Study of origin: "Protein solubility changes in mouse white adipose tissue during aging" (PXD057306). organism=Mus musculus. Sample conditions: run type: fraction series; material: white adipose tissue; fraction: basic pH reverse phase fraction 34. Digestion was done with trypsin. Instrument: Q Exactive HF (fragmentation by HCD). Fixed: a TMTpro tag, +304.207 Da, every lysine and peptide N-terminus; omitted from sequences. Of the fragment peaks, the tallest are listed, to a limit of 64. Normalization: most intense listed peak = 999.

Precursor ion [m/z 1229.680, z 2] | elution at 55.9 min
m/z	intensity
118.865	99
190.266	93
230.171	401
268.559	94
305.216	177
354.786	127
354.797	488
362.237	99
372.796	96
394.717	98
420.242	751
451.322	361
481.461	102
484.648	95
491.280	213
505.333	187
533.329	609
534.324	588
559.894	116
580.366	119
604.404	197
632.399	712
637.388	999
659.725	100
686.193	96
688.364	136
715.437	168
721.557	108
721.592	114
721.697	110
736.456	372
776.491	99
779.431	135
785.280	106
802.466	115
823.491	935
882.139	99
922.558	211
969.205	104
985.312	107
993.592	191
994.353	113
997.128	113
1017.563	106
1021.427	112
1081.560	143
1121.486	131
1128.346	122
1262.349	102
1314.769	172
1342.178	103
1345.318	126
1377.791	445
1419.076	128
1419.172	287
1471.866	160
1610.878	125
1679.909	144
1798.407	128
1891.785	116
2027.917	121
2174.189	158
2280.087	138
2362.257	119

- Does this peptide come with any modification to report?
  Yes, this peptide carries oxidation on M4.

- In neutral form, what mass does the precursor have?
  2457.345 Da, the result of (m/z minus 1.00728) times 2.

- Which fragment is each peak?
  451.32: y1 +K
580.37: y2 +E
637.39: y3 +G
736.46: y4 +V
823.49: y5 +S
922.56: y6 +V
993.59: y7 +A
1377.79: y11
1679.91: y14 +SQS
420.24: b1 +D
533.33: b2 +I
632.40: b3 +V
779.43: b4 +M[+15.9949]
1081.56: b7 +SQS
715.44: b4-CH4SO
802.47: b5-CH4SO
1017.56: b7-CH4SO
505.33: a2
604.40: a3
305.22: cleaved tag

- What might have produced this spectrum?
  DIVM[+15.9949]SQSPSSLAVSVGEK, high

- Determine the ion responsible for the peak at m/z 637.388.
  That peak, m/z 637.388, is y3: the last 3 residues (GEK), charge 1+.

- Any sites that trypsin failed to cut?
  No site was missed.

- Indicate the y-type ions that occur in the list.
  y1, y2, y3, y4, y5, y6, y7, y11 and y14.

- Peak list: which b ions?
  b1, b2, b3, b4 and b7.